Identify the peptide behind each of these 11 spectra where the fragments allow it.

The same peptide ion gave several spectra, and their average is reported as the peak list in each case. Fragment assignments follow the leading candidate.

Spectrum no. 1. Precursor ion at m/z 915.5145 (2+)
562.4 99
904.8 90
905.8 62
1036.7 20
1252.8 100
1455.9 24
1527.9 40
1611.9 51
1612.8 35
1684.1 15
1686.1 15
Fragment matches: y2-NH3 = 562.4
Best hit: [+304.2054]-AGGFGDILTDQK[+304.2054]
Reliability: 0.60

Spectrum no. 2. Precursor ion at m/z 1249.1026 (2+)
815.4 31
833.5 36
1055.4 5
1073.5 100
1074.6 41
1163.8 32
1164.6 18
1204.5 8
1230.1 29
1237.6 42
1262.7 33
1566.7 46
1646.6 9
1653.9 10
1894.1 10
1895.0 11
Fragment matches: b5-NH3 = 815.4; y13++ = 833.5; y8-NH3 = 1055.4; b8 = 1163.8; b8 M+1 = 1164.6; b9 = 1262.7; y12 = 1566.7; y15 = 1894.1; y15 M+1 = 1895.0
Best hit: [+304.2054]-ANNLDVTMVYPEPWC[+57.0215]MPR
Reliability: 0.90
Elemental formula: C103[13C]7H169N28[15N]O31S3
Calculated monoisotopic mass: 2496.1907 Da
Matched intensity: 48%
Protein match: Monodehydroascorbate reductase 2 (MDAR2, Q93WJ8)
Protein positions: 185-202
Taxon: Arabidopsis thaliana

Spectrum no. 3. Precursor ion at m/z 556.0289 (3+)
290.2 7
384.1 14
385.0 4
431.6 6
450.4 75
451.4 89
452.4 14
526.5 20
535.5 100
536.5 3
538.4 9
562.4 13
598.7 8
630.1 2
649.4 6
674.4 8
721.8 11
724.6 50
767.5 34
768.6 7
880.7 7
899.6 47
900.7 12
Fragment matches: y2++ = 290.2; b6++ = 450.4; y1 = 451.4; y1 M+1 = 452.4; b8-H2O++ = 535.5; y2-NH3 = 562.4; y3-NH3 = 649.4; y4 = 767.5; y5 = 880.7; b6 = 899.6; b6 M+1 = 900.7
Best hit: [+304.2054]-GIVVLITSQK[+304.2054]
Reliability: 0.90
Elemental formula: C62[13C]14H136N18[15N]2O20
Calculated monoisotopic mass: 1665.0650 Da
Matched intensity: 74%
Protein match: UPF0603 protein At1g54780, chloroplastic (At1g54780, Q9ZVL6)
Protein positions: 166-175
Taxon: Arabidopsis thaliana

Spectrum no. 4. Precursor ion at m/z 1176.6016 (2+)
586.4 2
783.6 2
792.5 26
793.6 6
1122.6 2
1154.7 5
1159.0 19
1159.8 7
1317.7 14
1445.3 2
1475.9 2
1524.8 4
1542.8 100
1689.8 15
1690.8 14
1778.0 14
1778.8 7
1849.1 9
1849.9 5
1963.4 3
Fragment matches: y6 = 586.4; b5-H2O = 792.5; b5-H2O M+1 = 793.6; y12 = 1317.7; y14-H2O = 1524.8; y14 = 1542.8; y15 = 1689.8; y15 M+1 = 1690.8
Best hit: [+304.2054]-SLASFPQGC[+57.0215]YYSTALGGLR
Reliability: 0.90
Elemental formula: C98[13C]7H162N27[15N]O31S
Calculated monoisotopic mass: 2351.1887 Da
Matched intensity: 70%

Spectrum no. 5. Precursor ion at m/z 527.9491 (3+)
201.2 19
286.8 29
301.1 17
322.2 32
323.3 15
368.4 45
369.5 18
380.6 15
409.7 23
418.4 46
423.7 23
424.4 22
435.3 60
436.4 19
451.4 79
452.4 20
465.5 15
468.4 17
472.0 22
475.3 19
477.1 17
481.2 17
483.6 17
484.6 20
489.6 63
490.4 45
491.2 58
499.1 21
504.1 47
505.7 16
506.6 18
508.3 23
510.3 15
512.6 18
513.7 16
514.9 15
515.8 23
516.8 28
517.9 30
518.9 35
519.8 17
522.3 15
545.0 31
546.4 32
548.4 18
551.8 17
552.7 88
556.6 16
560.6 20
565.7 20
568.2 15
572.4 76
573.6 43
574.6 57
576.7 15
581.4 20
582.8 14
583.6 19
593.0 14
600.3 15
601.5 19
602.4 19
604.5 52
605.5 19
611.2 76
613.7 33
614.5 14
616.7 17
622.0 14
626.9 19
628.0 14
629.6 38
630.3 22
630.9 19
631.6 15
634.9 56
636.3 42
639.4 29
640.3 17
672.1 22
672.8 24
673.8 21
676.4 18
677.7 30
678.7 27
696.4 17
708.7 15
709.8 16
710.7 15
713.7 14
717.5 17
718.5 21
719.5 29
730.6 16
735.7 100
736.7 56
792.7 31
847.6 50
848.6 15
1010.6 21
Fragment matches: y2 = 322.2; y5++ = 368.4; b1 = 418.4; y3 = 435.3; y3 M+1 = 436.4; b2 = 475.3; y4 = 572.4; b7++ = 574.6; y9++ = 582.8; b3 = 604.5; b3 M+1 = 605.5; b8++ = 630.9; b4 = 718.5; b5 = 847.6; b5 M+1 = 848.6; b6 = 1010.6
Best hit: [+304.2054]-LGENEYHLFR
Reliability: 0.99
Elemental formula: C65[13C]7H108N19[15N]O20
Calculated monoisotopic mass: 1580.8254 Da
Matched intensity: 20%
Protein match: 10 kDa chaperonin, mitochondrial (CPN10, P34893)
Protein positions: 78-87
Taxon: Arabidopsis thaliana

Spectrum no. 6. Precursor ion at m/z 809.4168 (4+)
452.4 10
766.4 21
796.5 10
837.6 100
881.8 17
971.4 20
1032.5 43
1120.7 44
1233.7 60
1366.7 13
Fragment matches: b1 = 452.4; b4 = 766.4; b12++ = 796.5; b5 = 837.6; b14++ = 881.8; y6 = 1032.5; b8 = 1120.7; b9 = 1233.7
Best hit: [+304.2054]-FSVQAPGEIPFNGIYYDPPEEEK[+304.2054]
Reliability: 0.90
Elemental formula: C136[13C]14H220N32[15N]2O45
Calculated monoisotopic mass: 3233.6382 Da
Matched intensity: 90%
Protein match: 1,4-alpha-glucan-branching enzyme 2-2, chloroplastic/amyloplastic (SBE2.2, Q9LZS3)
Protein positions: 255-277
Taxon: Arabidopsis thaliana

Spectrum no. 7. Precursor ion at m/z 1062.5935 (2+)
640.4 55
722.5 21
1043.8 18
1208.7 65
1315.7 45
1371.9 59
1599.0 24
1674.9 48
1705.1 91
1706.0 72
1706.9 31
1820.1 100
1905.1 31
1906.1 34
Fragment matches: b3 = 640.4; y4 = 722.5; y9 = 1208.7; b9 = 1315.7; y10 = 1371.9; b12-H2O = 1599.0; y13 = 1705.1; y13 M+1 = 1706.0
Best hit: [+304.2054]-DGYLYTINASTLGK[+304.2054]
Reliability: 0.90
Elemental formula: C82[13C]14H154N22[15N]2O29
Calculated monoisotopic mass: 2123.1724 Da
Matched intensity: 62%
Protein match: PsbP domain-containing protein 5, chloroplastic (PPD5, P82715)
Protein positions: 248-261
Taxon: Arabidopsis thaliana

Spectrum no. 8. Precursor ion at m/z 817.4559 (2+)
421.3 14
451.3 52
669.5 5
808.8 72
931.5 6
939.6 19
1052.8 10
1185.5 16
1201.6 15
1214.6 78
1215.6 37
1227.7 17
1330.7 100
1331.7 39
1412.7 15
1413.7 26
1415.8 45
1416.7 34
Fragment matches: y1 = 451.3; prec-H2O++ = 808.8; y7 = 1214.6; y7 M+1 = 1215.6
Best hit: [+304.2054]-DYINPEFK[+304.2054]
Reliability: 0.90
Elemental formula: C62[13C]14H116N16[15N]2O21
Calculated monoisotopic mass: 1632.8973 Da
Matched intensity: 40%
Protein match: Trifunctional UDP-glucose 4,6-dehydratase/UDP-4-keto-6-deoxy-D-glucose 3,5-epimerase/UDP-4-keto-L-rhamnose-reductase RHM1 (RHM1, Q9SYM5)
Protein positions: 610-617
Taxon: Arabidopsis thaliana

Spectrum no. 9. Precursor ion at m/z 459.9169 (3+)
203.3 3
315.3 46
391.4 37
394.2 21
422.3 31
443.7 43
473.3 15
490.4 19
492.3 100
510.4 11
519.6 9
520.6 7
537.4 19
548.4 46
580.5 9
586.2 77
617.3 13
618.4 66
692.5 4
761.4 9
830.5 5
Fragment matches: y5++ = 315.3; b5++ = 443.7; b2-NH3 = 473.3; b2 = 490.4; y4 = 492.3; b3 = 618.4
Best hit: [+304.2054]-ANQMHGLFR
Reliability: 0.99
Elemental formula: C53[13C]7H96N19[15N]O15S
Calculated monoisotopic mass: 1376.7290 Da
Matched intensity: 49%
Protein match: Large ribosomal subunit protein uL6c (RPL6, O23049)
Protein positions: 104-112
Taxon: Arabidopsis thaliana

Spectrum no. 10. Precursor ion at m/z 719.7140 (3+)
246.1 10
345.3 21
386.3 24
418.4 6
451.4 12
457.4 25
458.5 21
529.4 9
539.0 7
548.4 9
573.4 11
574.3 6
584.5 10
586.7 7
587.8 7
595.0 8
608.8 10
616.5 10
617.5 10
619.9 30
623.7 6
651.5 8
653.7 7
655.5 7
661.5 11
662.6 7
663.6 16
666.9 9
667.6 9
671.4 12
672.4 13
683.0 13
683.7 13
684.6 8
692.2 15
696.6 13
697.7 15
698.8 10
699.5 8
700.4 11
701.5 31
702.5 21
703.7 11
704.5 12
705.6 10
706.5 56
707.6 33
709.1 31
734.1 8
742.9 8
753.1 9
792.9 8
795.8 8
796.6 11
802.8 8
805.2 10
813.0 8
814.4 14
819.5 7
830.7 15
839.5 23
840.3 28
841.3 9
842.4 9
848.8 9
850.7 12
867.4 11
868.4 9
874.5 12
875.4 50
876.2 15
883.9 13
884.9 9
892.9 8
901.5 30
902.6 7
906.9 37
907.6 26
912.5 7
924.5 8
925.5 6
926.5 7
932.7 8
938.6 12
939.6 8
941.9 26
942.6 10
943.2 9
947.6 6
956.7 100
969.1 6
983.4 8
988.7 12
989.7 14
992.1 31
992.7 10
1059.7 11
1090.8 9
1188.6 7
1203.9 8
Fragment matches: y2 = 246.1; y3 = 345.3; y8++ = 451.4; y5 = 573.4; y12++ = 666.9; b9++ = 672.4; a3 = 696.6; y6 = 701.5; b3-H2O = 706.5; b3-H2O M+1 = 707.6; b11++ = 792.9; y7 = 814.4; b12++ = 850.7; y8 = 901.5; y8 M+1 = 902.6; b13++ = 906.9; b5 = 938.6; b5 M+1 = 939.6; b14-H2O++ = 947.6; b14++ = 956.7; b15++ = 992.1; y10 = 1059.7
Best hit: [+304.2054]-QQYTLC[+57.0215]SASLQDIVAR
Reliability: 0.99
Elemental formula: C85[13C]7H153N26[15N]O30S
Calculated monoisotopic mass: 2156.1203 Da
Matched intensity: 34%
Protein match: Alpha-glucan phosphorylase 1 (PHS1, Q9LIB2)
Protein positions: 366-381
Taxon: Arabidopsis thaliana

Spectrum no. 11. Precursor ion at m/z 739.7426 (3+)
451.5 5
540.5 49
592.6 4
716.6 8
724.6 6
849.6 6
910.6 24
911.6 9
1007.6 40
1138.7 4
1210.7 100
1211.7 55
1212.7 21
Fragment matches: y1 = 451.5; b7++ = 540.5; y4 = 716.6; y13++ = 849.6; y6 = 910.6; y6 M+1 = 911.6; y7 = 1007.6; y8 = 1138.7; b8 = 1210.7; b8 M+1 = 1211.7
Best hit: [+304.2054]-TNPPPHMMPPPPPAK[+304.2054]
Reliability: 0.90
Elemental formula: C87[13C]14H161N25[15N]2O24S2
Calculated monoisotopic mass: 2216.2060 Da
Matched intensity: 90%
Protein match: Clathrin light chain 1 (At2g20760, Q9SKU1)
Protein positions: 240-254
Taxon: Arabidopsis thaliana

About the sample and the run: Sample from Arabidopsis thaliana. MS2 fragmentation method: CID. Fragment tolerance: 0.5 m/z.